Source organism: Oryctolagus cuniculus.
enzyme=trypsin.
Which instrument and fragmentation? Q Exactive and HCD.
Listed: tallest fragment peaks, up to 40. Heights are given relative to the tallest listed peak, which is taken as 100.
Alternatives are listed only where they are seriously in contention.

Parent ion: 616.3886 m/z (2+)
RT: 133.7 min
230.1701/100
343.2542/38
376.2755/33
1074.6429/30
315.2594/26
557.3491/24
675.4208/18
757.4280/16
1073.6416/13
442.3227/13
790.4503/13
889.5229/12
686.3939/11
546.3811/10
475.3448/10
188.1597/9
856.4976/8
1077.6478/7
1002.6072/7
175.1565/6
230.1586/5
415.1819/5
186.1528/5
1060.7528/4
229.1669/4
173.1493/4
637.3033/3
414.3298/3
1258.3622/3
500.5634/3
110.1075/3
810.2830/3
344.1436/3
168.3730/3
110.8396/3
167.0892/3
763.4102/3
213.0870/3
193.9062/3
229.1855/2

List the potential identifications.
[TMT6plex]-VEVEAVK[TMT6plex]
Confidence in the match: very likely
Other possibilities: n/a

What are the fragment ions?
y1 (376.2755); y2 (475.3448); y3 (546.3811); y4 (675.4208); b3 (557.3491); b4 (686.3939); b5 (757.4280); b6 (856.4976); cleaved tag (230.1701)

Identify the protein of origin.
SRC kinase signaling inhibitor 1 (SRCIN1, A0A5F9DRF9), residues 856 to 862.

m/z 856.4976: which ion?
The ion observed at m/z 856.4976 is b6. It represents the first 6 residues (VEVEAV), charge 1+.